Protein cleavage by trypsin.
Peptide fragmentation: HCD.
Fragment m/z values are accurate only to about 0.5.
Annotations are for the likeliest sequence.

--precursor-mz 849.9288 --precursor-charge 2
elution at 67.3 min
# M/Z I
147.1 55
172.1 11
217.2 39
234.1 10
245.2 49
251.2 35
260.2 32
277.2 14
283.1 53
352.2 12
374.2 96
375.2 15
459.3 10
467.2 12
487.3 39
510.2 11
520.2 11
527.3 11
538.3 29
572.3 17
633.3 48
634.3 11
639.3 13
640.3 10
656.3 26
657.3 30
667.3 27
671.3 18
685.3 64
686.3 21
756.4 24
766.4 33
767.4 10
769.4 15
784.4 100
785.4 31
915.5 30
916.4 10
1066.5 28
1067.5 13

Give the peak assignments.
147.1 = y1 +Q; 260.2 = y2 +L; 633.3 = y5 +PFE; 915.5 = y8 +PGQ; 251.2 = b2 +LH; 352.2 = b3 +T; 467.2 = b4 +D; 538.3 = b5 +A; 685.3 = b6 +F; 784.4 = b7 +V; 1066.5 = b10 +PGQ; 520.2 = b5-18; 667.3 = b6-18; 766.4 = b7-18; 510.2 = a5; 657.3 = a6; 756.4 = a7; 634.3 = y5 M+1; 686.3 = b6 M+1; 767.4 = b7-18 M+1; 785.4 = b7 M+1; 916.4 = y8 M+1; 1067.5 = b10 M+1

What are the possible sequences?
LHTDAFVPGQPFELQ
Assignment confidence: high

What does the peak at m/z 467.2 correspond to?
The identity of the m/z 467.2 peak is b4: the first 4 residues (LHTD), charge 1+.